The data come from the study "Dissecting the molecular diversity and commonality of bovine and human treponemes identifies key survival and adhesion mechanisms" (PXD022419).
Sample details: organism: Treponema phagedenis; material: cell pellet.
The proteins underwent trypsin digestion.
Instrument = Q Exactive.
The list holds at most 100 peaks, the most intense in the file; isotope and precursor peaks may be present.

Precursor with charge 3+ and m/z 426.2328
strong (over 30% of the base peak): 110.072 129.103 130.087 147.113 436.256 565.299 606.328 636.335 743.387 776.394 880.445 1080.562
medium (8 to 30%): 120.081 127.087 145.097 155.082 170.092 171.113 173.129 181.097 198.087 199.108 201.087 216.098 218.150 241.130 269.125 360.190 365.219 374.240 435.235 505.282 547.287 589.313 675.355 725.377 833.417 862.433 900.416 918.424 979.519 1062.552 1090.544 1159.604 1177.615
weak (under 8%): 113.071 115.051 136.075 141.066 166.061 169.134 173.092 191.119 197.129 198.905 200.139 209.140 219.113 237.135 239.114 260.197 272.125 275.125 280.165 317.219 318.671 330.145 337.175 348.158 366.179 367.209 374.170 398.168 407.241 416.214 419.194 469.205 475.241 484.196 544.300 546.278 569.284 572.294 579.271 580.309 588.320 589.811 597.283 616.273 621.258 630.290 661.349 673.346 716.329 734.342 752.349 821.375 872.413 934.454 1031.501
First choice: VPTVHHTMGGLK 0.99
Modified residues: none | Precursor mass error: +0.6 ppm | Backbone bonds with an ion: 11 of 11 | Stretches of unproven order: none
What each peak is: 110.072 = imm H, 129.103 = y1-H2O+, 130.087 = y1-NH3+, 147.113 = y1+, 169.134 = a2+, 171.113 = GL internal, 181.097 = PT-H2O internal, 197.129 = b2+, 199.108 = PT internal, 209.140 = VH-CO internal, 237.135 = VH internal, 239.114 = HT internal, 260.197 = y2+, 275.125 = HH internal, 280.165 = b3-H2O+, 317.219 = y3+, 374.240 = y4+, 435.235 = PTVH internal, 475.241 = TVHH internal, 505.282 = y5+, 572.294 = PTVHH internal, 580.309 = y11-H2O++, 588.320 = y6-H2O+, 589.313 = y11++, 589.811 = y11++ M+1, 606.328 = y6+, 673.346 = PTVHHT internal, 725.377 = y7-H2O+, 743.387 = y7+, 862.433 = y8-H2O+, 880.445 = y8+, 979.519 = y9+, 1062.552 = y10-H2O+, 1080.562 = y10+, 1159.604 = y11-H2O+, 1177.615 = y11+
Likely interfering peptide: GGTAEAFAK (2+, m/z 426.22): 115.051 = b2+, 216.098 = b3+, 218.150 = y2+, 365.219 = y3+, 436.256 = y4+, 565.299 = y5+, 636.335 = y6+